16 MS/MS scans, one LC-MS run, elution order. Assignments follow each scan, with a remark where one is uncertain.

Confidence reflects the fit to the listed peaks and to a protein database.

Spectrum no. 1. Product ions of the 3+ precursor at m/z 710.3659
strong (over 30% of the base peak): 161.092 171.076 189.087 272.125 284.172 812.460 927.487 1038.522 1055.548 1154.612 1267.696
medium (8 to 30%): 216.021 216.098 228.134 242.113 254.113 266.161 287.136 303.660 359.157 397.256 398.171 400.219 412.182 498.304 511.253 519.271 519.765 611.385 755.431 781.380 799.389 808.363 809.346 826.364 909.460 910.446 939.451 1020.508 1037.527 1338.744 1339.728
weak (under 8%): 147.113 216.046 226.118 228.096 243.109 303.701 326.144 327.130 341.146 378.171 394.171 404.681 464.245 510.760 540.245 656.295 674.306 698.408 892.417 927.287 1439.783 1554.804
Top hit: STTSAQNTALVQN[Deamidated]GGSLTLHK
Reliability: 99%
Close rivals: none
Ion assignments: [(147.113, "y1"), (161.092, "a2"), (171.076, "b2-H2O"), (189.087, "b2"), (216.098, "internal NT"), (228.134, "internal VQ"), (243.109, "internal QN"), (266.161, "y2-H2O"), (272.125, "b3-H2O"), (284.172, "y2"), (287.136, "internal SAQ"), (359.157, "b4-H2O"), (397.256, "y3"), (400.219, "internal NTAL"), (464.245, "y9^2"), (498.304, "y4"), (519.271, "y10-H2O^2"), (519.765, "y10-NH3^2"), (611.385, "y5"), (698.408, "y6"), (755.431, "y7"), (812.460, "y8"), (927.487, "y9"), (1037.527, "y10-H2O"), (1038.522, "y10-NH3"), (1055.548, "y10"), (1154.612, "y11"), (1267.696, "y12"), (1338.744, "y13"), (1439.783, "y14")]

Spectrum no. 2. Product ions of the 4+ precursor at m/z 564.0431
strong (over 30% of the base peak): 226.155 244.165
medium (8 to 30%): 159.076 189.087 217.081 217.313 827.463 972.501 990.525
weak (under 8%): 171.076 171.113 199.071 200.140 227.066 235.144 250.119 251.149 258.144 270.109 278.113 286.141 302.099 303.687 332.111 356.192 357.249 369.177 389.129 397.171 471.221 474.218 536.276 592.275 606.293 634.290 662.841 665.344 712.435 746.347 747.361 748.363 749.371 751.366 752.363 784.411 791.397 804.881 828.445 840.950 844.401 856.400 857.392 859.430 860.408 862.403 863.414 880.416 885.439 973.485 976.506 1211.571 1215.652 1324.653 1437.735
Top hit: ASEDGIIHTNPKYDGANIIPK
Reliability: 90%
Close rivals: none
Ion assignments: [(159.076, "b2"), (226.155, "y2-H2O"), (244.165, "y2"), (270.109, "b3-H2O"), (286.141, "internal DGI"), (302.099, "internal EDG"), (332.111, "internal SED"), (356.192, "internal GANI"), (357.249, "y3"), (389.129, "internal SEDG"), (712.435, "y7"), (784.411, "y14^2"), (827.463, "y8"), (840.950, "y15^2"), (990.525, "y9")]

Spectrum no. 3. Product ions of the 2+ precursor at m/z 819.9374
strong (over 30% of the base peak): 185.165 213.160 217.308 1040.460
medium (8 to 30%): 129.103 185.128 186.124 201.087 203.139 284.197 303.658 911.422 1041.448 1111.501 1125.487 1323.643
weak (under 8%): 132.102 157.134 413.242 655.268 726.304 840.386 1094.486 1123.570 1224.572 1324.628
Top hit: VIAEGKPANNEEALAL
Reliability: 90%
Close rivals: none
Ion assignments: [(132.102, "y1"), (185.128, "y2-H2O"), (185.165, "a2"), (186.124, "internal GK"), (201.087, "internal AE"), (203.139, "y2"), (213.160, "b2"), (284.197, "b3"), (413.242, "b4"), (655.268, "internal PANNEE"), (1123.570, "b11"), (1323.643, "b13")]

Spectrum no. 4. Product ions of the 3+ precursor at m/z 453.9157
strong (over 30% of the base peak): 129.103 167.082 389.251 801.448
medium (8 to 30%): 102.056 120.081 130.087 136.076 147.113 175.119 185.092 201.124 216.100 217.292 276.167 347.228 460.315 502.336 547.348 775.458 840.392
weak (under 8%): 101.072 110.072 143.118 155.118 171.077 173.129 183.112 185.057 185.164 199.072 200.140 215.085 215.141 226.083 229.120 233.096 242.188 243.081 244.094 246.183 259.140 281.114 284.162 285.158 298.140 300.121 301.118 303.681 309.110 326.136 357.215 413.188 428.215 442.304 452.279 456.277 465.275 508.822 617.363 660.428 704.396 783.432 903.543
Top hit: EMGLKPSDILTR
Reliability: 99%
Close rivals: none
Ion assignments: [(102.056, "a1"), (175.119, "y1"), (233.096, "a2"), (243.081, "b2-H2O"), (259.140, "y2-NH3"), (276.167, "y2"), (300.121, "internal PSD"), (389.251, "y3"), (413.188, "b4-H2O"), (428.215, "internal KPSD"), (465.275, "y8^2"), (502.336, "y4"), (617.363, "y5"), (704.396, "y6"), (783.432, "y7-H2O"), (801.448, "y7"), (840.392, "b8-H2O")]

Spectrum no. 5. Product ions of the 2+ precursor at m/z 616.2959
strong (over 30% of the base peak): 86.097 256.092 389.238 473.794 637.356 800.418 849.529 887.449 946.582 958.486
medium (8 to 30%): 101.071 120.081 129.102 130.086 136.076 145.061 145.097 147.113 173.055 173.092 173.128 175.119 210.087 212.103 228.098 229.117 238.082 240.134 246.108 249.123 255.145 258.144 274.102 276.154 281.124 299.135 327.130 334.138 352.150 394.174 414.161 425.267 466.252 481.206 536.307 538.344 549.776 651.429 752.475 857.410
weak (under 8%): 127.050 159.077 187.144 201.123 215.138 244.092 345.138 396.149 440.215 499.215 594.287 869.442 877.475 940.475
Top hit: N[Deamidated]GTASYTFLEK
Reliability: 99%
Close rivals: none
Ion assignments: [(86.097, "Imm-L/I"), (120.081, "Imm-F"), (129.102, "y1-H2O"), (130.086, "y1-NH3"), (136.076, "Imm-Y"), (145.061, "a2"), (145.097, "internal TA-CO"), (147.113, "y1"), (159.077, "internal GT"), (173.055, "b2"), (173.092, "internal TA"), (246.108, "a3"), (249.123, "internal TF"), (256.092, "b3-H2O"), (258.144, "y2-H2O"), (274.102, "b3"), (276.154, "y2"), (327.130, "b4-H2O"), (334.138, "internal SYT-H2O"), (345.138, "b4"), (352.150, "internal SYT"), (389.238, "y3"), (414.161, "b5-H2O"), (499.215, "internal SYTF"), (536.307, "y4"), (549.776, "y10-H2O^2"), (637.356, "y5"), (800.418, "y6"), (869.442, "y7-H2O"), (887.449, "y7"), (940.475, "y8-H2O"), (958.486, "y8")]

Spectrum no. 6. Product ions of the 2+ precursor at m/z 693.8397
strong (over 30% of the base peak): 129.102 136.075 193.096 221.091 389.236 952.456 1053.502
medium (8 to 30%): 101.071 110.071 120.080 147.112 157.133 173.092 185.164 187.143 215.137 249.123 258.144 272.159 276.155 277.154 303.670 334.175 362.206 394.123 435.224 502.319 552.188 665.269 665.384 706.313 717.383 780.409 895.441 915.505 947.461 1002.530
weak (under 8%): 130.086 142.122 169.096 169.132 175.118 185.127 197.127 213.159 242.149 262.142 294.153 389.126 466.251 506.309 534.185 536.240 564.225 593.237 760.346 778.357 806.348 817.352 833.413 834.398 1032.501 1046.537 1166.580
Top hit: GYITGN[Deamidated]DYILEK
Reliability: 99%
Close rivals: none
Ion assignments: [(129.102, "y1-H2O"), (130.086, "y1-NH3"), (136.075, "Imm-Y"), (147.112, "y1"), (187.143, "internal IT-CO"), (193.096, "a2"), (197.127, "internal IT-H2O"), (215.137, "internal IT"), (221.091, "b2"), (258.144, "y2-H2O"), (272.159, "internal ITG"), (276.155, "y2"), (277.154, "internal YI"), (334.175, "b3"), (389.126, "internal TGN[Deamidated]D"), (389.236, "y3"), (394.123, "internal N[Deamidated]DY"), (435.224, "b4"), (502.319, "y4"), (665.384, "y5"), (780.409, "y6"), (895.441, "y7"), (952.456, "y8"), (1053.502, "y9"), (1166.580, "y10")]

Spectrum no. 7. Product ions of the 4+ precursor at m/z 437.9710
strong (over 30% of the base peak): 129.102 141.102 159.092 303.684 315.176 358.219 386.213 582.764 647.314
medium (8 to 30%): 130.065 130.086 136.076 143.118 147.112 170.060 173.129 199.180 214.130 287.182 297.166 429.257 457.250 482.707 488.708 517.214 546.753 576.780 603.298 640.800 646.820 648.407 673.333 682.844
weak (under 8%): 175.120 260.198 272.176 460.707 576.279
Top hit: RGTAASIVYGAFEQIK, carrying a calcium ion in place of two protons (+37.947 Da) at an undetermined site
Reliability: 90%
Close rivals: none
Ion assignments: [(129.102, "y1-H2O"), (130.086, "y1-NH3"), (136.076, "Imm-Y"), (147.112, "y1"), (214.130, "b2"), (260.198, "y2"), (287.182, "a3"), (297.166, "b3-H2O"), (315.176, "b3"), (358.219, "a4"), (386.213, "b4"), (429.257, "a5"), (457.250, "b5"), (488.708, "y8-NH3^2"), (546.753, "y9^2"), (603.298, "y10^2"), (646.820, "y11^2"), (673.333, "y12-H2O^2")]

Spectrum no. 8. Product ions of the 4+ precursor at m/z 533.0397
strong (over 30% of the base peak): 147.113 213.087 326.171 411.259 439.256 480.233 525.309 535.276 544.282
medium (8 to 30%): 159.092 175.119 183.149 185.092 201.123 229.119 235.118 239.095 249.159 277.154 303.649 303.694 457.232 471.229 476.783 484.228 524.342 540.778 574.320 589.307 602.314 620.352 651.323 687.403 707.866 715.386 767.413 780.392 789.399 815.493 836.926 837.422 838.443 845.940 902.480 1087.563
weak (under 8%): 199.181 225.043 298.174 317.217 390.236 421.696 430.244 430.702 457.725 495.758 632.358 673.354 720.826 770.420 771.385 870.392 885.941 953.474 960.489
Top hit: IPDIIYIVDPHKEQIAVK plus a potassium ion in place of a proton (+37.956 Da), site not determined
Reliability: 90%
Close rivals: none
Ion assignments: [(147.113, "y1"), (183.149, "a2"), (298.174, "a3"), (317.217, "y3"), (326.171, "b3"), (390.236, "internal IIY"), (411.259, "a4"), (439.256, "b4"), (476.783, "y8^2"), (525.309, "y9^2"), (602.314, "internal PDIIY"), (651.323, "y11^2"), (687.403, "y6"), (707.866, "y12^2"), (780.392, "y13-H2O^2"), (789.399, "y13^2"), (815.493, "y7"), (837.422, "y14-NH3^2"), (845.940, "y14^2"), (902.480, "y15^2")]

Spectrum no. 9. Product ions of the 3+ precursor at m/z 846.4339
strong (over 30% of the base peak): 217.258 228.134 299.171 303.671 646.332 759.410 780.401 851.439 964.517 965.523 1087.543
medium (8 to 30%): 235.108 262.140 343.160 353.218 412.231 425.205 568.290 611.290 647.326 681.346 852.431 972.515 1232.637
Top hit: KFFSGNVAIN[Deamidated]GEALDNVISFHQK at M+1
Reliability: 75%
Close rivals: KFFSGNVAINGEALDNVISFHQK at M+2 (15%)
A deamidated peptide is hard to tell from a heavier isotope of the unmodified one.
Ion assignments (top candidate): [(235.108, "internal FS"), (343.160, "internal LDN"), (412.231, "y3"), (646.332, "y5"), (681.346, "b6"), (759.410, "y6"), (780.401, "b7"), (851.439, "b8"), (964.517, "b9"), (965.523, "b9 M+1"), (972.515, "y8"), (1087.543, "y9")]

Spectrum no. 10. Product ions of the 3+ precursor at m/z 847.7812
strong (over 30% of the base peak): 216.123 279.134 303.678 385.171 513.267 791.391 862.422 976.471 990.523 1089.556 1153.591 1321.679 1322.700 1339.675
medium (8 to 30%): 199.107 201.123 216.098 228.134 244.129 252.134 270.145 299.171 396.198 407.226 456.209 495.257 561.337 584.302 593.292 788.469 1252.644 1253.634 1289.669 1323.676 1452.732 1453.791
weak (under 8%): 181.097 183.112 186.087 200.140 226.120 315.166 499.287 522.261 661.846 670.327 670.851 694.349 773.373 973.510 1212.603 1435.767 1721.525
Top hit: KYVGLNLSDYVSIINAPTADKPY
Reliability: 99%
Close rivals: none
Ion assignments: [(181.097, "internal PT-H2O"), (183.112, "internal LS-H2O"), (186.087, "internal NA"), (199.107, "internal PT"), (200.140, "internal LN-CO"), (201.123, "internal LS"), (228.134, "internal LN"), (244.129, "internal DK"), (252.134, "internal APT-H2O"), (270.145, "internal APT"), (279.134, "y2"), (299.171, "internal INA"), (315.166, "internal NLS"), (385.171, "internal PTAD"), (396.198, "y7^2"), (407.226, "y3"), (513.267, "internal PTADK"), (522.261, "y4"), (561.337, "b5"), (593.292, "y5"), (661.846, "b12-NH3^2"), (694.349, "y6"), (773.373, "y7-H2O"), (788.469, "b7"), (791.391, "y7"), (862.422, "y8"), (973.510, "b9-NH3"), (976.471, "y9"), (990.523, "b9"), (1089.556, "y10"), (1153.591, "b10"), (1252.644, "b11"), (1289.669, "y12"), (1321.679, "b12-H2O"), (1339.675, "b12"), (1435.767, "b13-NH3")]

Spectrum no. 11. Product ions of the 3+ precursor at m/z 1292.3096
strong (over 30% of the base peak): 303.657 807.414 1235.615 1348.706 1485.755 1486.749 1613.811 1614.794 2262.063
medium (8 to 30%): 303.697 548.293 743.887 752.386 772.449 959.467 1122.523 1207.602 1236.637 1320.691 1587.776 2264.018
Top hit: RFMLPNAEYLIHQPMGGTGGGTQQSDMAIAAEQLLK at M+1
Reliability: 50%
Close rivals: RFMLPNAEYLIHQPMGGTGGGTQ[Deamidated]QSDMAIAAEQLLK (5%); RFMLPNAEYLIHQPMGGTGGGTQQ[Deamidated]SDMAIAAEQLLK (5%)
A deamidated peptide is hard to tell from a heavier isotope of the unmodified one.
Ion assignments (top candidate): [(548.293, "b4"), (772.449, "y7"), (807.414, "b13^2"), (959.467, "b8"), (1122.523, "b9"), (1235.615, "b10"), (1348.706, "b11"), (1485.755, "b12"), (1486.749, "b12 M+1"), (1613.811, "b13")]

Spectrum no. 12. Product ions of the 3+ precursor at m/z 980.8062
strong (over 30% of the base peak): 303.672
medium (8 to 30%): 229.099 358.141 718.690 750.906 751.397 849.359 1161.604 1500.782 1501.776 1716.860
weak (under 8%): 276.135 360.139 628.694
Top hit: MPMEGFGVFQVTDPEIC[Carbamidomethyl]KESVLN[Deamidated]AIK
Reliability: 40%
Close rivals: MPMEGFGVFQ[Deamidated]VTDPEIC[Carbamidomethyl]KESVLNAIK (10%); MPMEGFGVFQVTDPEIC[Carbamidomethyl]KESVLNAIK at M+1 (10%)
A deamidated peptide is hard to tell from a heavier isotope of the unmodified one.
Ion assignments (top candidate): [(229.099, "b2"), (358.141, "internal PME"), (360.139, "b3"), (751.397, "y13^2"), (849.359, "b8"), (1501.776, "y13")]

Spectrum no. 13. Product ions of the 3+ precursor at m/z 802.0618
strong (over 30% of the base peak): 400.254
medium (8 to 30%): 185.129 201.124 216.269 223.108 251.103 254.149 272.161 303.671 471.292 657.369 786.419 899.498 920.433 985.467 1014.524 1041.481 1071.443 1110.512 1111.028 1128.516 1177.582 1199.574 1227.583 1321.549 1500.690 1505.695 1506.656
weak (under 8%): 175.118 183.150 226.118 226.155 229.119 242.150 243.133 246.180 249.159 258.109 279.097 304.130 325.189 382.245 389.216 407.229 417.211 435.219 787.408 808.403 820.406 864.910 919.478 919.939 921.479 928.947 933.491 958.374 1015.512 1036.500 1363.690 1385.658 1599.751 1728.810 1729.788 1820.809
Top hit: LASYIQEVDSVYDIEWAPGVK, carrying a sodium ion in place of a proton (+21.982 Da) at an undetermined site
Reliability: 90%
Close rivals: none
Ion assignments: [(185.129, "b2"), (201.124, "internal EV-CO"), (223.108, "internal SY-CO"), (226.118, "internal APG"), (229.119, "internal EV"), (242.150, "internal IQ"), (243.133, "internal IE"), (246.180, "y2"), (251.103, "internal SY"), (254.149, "b3-H2O"), (258.109, "internal QE"), (272.161, "b3"), (279.097, "internal YD"), (325.189, "internal APGV"), (382.245, "y4-H2O"), (400.254, "y4"), (407.229, "a4"), (417.211, "b4-H2O"), (435.219, "b4"), (471.292, "y5"), (657.369, "y6"), (786.419, "y7"), (787.408, "b7-H2O"), (864.910, "y15^2"), (899.498, "y8"), (919.939, "y16-H2O^2"), (920.433, "y16-NH3^2"), (928.947, "y16^2"), (985.467, "y17^2"), (1014.524, "y9"), (1041.481, "b9"), (1110.512, "y19^2"), (1128.516, "b10"), (1177.582, "y10"), (1227.583, "b11"), (1363.690, "y12"), (1500.690, "y13"), (1505.695, "b13"), (1599.751, "y14"), (1728.810, "y15"), (1729.788, "b15-H2O")]

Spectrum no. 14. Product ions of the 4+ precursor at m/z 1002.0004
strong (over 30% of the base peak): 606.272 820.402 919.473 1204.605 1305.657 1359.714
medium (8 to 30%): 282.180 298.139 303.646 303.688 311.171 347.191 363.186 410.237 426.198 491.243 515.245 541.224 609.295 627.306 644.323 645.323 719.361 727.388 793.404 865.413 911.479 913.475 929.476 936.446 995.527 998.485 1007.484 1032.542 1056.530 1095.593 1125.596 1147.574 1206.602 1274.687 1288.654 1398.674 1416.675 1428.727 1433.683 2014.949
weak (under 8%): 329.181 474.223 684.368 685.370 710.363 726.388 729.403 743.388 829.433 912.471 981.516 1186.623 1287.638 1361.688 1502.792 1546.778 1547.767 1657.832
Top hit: FSGGTYGLVVGHIAPEAQDGGPIAYLQTGDIVTIDQDTK at M+1
Reliability: 60%
Close rivals: FSGGTYGLVVGHIAPEAQDGGPIAYLQ[Deamidated]TGDIVTIDQDTK (15%); FSGGTYGLVVGHIAPEAQ[Deamidated]DGGPIAYLQTGDIVTIDQDTK (10%)
Ion assignments (top candidate): [(282.180, "internal IAP"), (298.139, "internal APE"), (303.646, "y5^2"), (363.186, "y3"), (426.198, "internal PEAQ"), (474.223, "y4-NH3"), (491.243, "y4"), (541.224, "internal PEAQD"), (606.272, "y5"), (644.323, "y12-H2O^2"), (719.361, "y6"), (793.404, "b16^2"), (820.402, "y7"), (919.473, "y8"), (981.516, "b10"), (998.485, "b21-H2O^2"), (1007.484, "b21^2"), (1032.542, "y9"), (1147.574, "y10"), (1204.605, "y11"), (1287.638, "y12-H2O"), (1288.654, "b13"), (1305.657, "y12"), (1359.714, "b14"), (1416.675, "y13-NH3"), (1433.683, "y13"), (1546.778, "y14")]

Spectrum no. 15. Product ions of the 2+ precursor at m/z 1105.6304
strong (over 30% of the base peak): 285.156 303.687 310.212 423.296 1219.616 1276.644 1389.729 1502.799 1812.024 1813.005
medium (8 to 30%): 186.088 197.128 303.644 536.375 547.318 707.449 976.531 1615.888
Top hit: NAVLPVLLLGN[Deamidated]GASTAAVTASIR at M+1
Reliability: 65%
Close rivals: none
Ion assignments: [(186.088, "b2"), (197.128, "internal PV"), (285.156, "b3"), (310.212, "internal VLP"), (423.296, "internal LPVL"), (536.375, "internal PVLLL"), (547.318, "y5"), (707.449, "b7"), (976.531, "y10"), (1219.616, "y13"), (1276.644, "y14"), (1389.729, "y15"), (1502.799, "y16"), (1615.888, "y17"), (1812.024, "y19")]

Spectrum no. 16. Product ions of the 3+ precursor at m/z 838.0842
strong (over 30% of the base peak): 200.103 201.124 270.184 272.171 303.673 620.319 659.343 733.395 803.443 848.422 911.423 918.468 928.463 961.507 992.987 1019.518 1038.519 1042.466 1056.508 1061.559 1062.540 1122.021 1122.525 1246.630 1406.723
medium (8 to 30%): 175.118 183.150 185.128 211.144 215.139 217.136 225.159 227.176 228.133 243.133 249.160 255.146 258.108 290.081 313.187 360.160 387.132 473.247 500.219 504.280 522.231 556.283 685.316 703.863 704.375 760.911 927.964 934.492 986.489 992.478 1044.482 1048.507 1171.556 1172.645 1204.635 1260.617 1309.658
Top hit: VAVMQEGSLIEEGSVLDIFSNPR with a sodium ion in place of a proton (+21.982 Da) (unlocalised)
Reliability: 90%
Close rivals: none
Ion assignments: [(175.118, "y1"), (255.146, "y2-NH3"), (270.184, "b3"), (272.171, "y2"), (473.247, "y4"), (620.319, "y5"), (733.395, "y6"), (848.422, "y7"), (927.964, "y17^2"), (961.507, "y8"), (992.478, "y18^2"), (1056.508, "y19^2"), (1122.021, "y20^2"), (1122.525, "y20^2 M+1"), (1171.556, "y21^2"), (1204.635, "y11")]

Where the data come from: Species: Streptococcus mutans serotype C. Sample details: material: cytoplasmic membrane; medium: Terleckyj defined medium; genotype: wild type. The digest was prepared with trypsin. Acquisition was done on Q Exactive HF.